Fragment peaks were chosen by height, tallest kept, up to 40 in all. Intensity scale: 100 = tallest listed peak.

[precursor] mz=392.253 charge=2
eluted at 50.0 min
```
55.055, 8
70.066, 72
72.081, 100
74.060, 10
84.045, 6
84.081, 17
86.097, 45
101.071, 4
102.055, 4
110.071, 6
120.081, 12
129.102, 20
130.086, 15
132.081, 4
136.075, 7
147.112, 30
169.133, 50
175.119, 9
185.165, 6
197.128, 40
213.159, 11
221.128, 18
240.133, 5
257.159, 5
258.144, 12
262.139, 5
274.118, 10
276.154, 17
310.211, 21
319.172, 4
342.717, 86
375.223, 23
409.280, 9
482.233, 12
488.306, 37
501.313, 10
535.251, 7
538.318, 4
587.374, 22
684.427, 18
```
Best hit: VPVIVEK - near certain, 99%
Mods: none; Cleavages seen: 6 of 6; Measured neutral mass: 782.491 Da
Fragment annotation: y1 = 147.112, y2 = 276.154, y3 = 375.223, y4 = 488.306, y5 = 587.374, y6 = 684.427, y6++ = 342.717, b2 = 197.128, b4 = 409.280, y1-H2O = 129.102, y1-NH3 = 130.086, y2-H2O = 258.144, a2 = 169.133, VI-CO internal = 185.165, VI internal = 213.159, PVI internal = 310.211, PVIVE internal = 538.318, immonium P = 70.066, immonium V = 72.081, immonium E-H2O = 84.045, immonium K-NH3 = 84.081, immonium L/I = 86.097, immonium E = 102.055

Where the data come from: Sample origin: Mus musculus. Conditions of this sample: genotype: wild type. For digestion, trypsin was used. Data were collected with HCD fragmentation on Q Exactive Plus.